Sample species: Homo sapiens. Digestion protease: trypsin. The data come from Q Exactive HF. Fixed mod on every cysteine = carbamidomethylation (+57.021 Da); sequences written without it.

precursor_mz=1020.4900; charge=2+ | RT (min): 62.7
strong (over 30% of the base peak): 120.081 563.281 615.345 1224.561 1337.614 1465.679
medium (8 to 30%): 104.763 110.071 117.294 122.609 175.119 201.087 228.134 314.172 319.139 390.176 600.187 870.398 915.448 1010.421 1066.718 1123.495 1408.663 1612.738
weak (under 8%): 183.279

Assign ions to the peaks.
175.119	y1
563.281	y5
1010.421	y9
1123.495	y10
1224.561	y11
1337.614	y12
1408.663	y13
1465.679	y14
1612.738	y15
201.087	b2
314.172	b3
228.134	int(LN)
319.139	int(NFG)
390.176	int(NFGA)
120.081	immonium F

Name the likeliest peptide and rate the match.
{"AELNFGAITLNSMDATSER": "99%"}

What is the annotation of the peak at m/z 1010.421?
Ion y9 is the peak at m/z 1010.421: the last 9 residues (NSMDATSER), charge 1+.

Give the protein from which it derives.
Argininosuccinate lyase (ASL, P04424), residues 218 to 236.